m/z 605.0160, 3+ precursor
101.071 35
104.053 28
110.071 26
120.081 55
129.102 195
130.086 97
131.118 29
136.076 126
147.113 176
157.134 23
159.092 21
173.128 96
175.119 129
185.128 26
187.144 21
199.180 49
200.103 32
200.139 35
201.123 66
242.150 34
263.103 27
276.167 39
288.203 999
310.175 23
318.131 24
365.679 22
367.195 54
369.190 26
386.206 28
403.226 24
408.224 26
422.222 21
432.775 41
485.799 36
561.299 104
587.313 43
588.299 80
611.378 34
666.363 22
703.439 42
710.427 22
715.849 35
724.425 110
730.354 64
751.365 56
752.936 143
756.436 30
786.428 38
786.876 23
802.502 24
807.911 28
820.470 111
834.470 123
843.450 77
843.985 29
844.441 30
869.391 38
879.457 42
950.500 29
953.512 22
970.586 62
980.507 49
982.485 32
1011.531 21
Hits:
#1 TIRPM[Oxidation]DLPAVIESVKK	0.90
Cleavages seen: 5 of 15
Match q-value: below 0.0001
Residues the ladder does not order: T1-D6, P8-A9, I11-K15
Peak identities: 129.102 [y_1-H2O], 147.113 [y_1], 130.086 [y_1-NH3], 843.450 [b_7], 730.354 [b_6], 970.586 [y_9], 703.439 [y_6], 485.799 [y_9 2+], 104.053 [M immonium], 802.502 [y_7], 365.679 [b_6 2+], 1011.531 [b_9], 422.222 [b_7 2+], 187.144 [a_2]

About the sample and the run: Digested with trypsin. Recorded with HCD fragmentation (instrument: Orbitrap Exploris 480).